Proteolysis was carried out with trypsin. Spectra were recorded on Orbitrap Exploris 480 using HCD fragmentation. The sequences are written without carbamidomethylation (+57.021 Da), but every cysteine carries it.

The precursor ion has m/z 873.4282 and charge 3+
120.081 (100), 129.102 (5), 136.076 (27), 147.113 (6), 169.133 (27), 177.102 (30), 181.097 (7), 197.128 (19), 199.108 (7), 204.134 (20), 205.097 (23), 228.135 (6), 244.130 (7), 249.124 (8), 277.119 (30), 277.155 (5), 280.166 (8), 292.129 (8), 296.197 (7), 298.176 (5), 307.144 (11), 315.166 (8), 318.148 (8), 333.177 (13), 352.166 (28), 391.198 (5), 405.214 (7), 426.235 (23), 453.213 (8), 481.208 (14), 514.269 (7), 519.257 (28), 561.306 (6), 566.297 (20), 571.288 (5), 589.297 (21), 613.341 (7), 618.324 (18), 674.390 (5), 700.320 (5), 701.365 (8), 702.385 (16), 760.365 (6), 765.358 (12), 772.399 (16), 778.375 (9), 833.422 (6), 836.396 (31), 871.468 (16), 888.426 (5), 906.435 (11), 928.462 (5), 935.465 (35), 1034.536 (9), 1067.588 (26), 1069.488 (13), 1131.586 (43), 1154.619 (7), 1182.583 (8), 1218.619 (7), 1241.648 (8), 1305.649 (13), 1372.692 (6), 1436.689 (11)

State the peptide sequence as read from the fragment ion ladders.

Taking the precursor at m/z 873.4282 with its charge of 3+, we get a neutral mass of 2617.263 Da.

y ions read from the C-terminal end; the starting point is water plus a proton (19.018):
y1 147.113: +128.095 = K
y2 204.134: +57.021 = G
y3 333.177: +129.043 = E
y4 519.257: +186.080 = W
y5 618.324: +99.067 = V
y6 765.358: +147.034 = M(+15.99)
y7 836.396: +71.038 = A
y8 935.465: +99.069 = V
y9 1034.536: +99.071 = V
y10 1131.586: +97.050 = P
y11 1218.619: +87.033 = S
y12 1305.649: +87.030 = S
y13 1436.689: +131.040 = M
MH+ minus the last y ion: 1181.58 = an unresolved gap

b series (read from the N-terminus; start 1.007, a proton):
b2 205.097: +204.090 = maybe F + G; order not shown
b3 352.166: +147.069 = F
b4 481.208: +129.042 = E
b? 778.375: +297.167 = an unresolved gap
b? 906.435: +128.060 = Q
b? 1069.488: +163.053 = Y
b? 1182.583: +113.095 = L/I

Combined: (204.090 Da)FE(297.167 Da)QYLMSSPVVAM(ox)VWEGK. These steps give only the mass of each gap. Mass does not tell L from I, so L stands for either.

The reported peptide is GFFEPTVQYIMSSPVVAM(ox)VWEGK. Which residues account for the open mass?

The gap of 204.090 is GF, calculated 204.090.
The gap of 297.167 is PTV, calculated 297.169.
The whole peptide comes to 2617.260 Da, against 2617.263 measured.

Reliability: confident, 99%
Marked peaks: Imm-F = 120.081; y1-H2O+ = 129.102; Imm-Y = 136.076; y1+ = 147.113; internal-PV-CO = 169.133; a2+ = 177.102; internal-PT-H2O = 181.097; internal-PV = 197.128; internal-PT = 199.108; y2+ = 204.134; b2+ = 205.097; internal-VQ = 228.135; internal-FE-CO = 249.124; internal-FE = 277.119; internal-YI = 277.155; internal-PTV-H2O = 280.166; internal-QY = 292.129; internal-PVV = 296.197; internal-PTV = 298.176; y3-H2O+ = 315.166; internal-VAM(ox) = 318.148; y3+ = 333.177; b3+ = 352.166; internal-VQY = 391.198; internal-QYI = 405.214; internal-PTVQ = 426.235; a4+ = 453.213; b4+ = 481.208; internal-PVVAM(ox) = 514.269; y4+ = 519.257; y10++ = 566.297; internal-PTVQY = 589.297; internal-PVVAM(ox)V = 613.341; y5+ = 618.324; y6-CH4SO+ = 701.365; internal-PTVQYI = 702.385; b7-H2O+ = 760.365; y6+ = 765.358; y7-CH4SO+ = 772.399; b7+ = 778.375; y7+ = 836.396; y8-CH4SO+ = 871.468; b8-H2O+ = 888.426; b8+ = 906.435; y8+ = 935.465; y9+ = 1034.536; y10-CH4SO+ = 1067.588; b9+ = 1069.488; y10+ = 1131.586; y11-CH4SO+ = 1154.619; b10+ = 1182.583; y11+ = 1218.619; y12-CH4SO+ = 1241.648; y12+ = 1305.649; y13-CH4SO+ = 1372.692; y13+ = 1436.689